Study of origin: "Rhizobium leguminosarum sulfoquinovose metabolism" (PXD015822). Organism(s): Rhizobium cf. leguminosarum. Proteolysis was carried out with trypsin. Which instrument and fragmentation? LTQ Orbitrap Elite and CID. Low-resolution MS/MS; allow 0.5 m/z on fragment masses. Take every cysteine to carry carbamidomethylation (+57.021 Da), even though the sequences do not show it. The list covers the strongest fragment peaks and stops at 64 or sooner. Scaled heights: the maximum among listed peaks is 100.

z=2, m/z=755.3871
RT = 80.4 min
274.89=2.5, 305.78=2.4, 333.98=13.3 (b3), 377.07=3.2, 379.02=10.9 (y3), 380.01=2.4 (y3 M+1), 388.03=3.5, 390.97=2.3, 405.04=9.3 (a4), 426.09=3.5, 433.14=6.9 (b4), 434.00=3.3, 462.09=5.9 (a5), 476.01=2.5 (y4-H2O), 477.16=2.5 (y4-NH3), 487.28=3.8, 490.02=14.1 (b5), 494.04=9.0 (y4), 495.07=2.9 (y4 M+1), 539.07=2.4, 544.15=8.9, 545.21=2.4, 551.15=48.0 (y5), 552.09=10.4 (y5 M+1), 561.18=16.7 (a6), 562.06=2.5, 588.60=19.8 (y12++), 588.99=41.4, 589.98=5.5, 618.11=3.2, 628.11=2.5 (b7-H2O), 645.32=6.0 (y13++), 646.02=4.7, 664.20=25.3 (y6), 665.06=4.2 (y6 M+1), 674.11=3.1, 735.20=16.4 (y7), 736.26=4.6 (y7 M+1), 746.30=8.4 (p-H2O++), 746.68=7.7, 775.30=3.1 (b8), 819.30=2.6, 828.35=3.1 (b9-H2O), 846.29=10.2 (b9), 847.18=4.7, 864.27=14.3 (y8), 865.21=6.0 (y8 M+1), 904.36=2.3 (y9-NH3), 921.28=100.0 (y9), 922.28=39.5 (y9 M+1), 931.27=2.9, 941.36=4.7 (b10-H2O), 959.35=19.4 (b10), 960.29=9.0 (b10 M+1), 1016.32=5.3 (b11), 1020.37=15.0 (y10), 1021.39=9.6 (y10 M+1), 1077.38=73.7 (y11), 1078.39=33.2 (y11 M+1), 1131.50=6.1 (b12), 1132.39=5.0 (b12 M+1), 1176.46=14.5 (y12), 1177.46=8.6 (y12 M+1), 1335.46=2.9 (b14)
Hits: {"YGIVGVGEAIGDGFR": "99%"}
Mods: none
Elemental formula: C68H104N18O21
Precursor mass error: -1.8 ppm
Intensity explained: 84%
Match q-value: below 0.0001
Observed mass: 1508.760 Da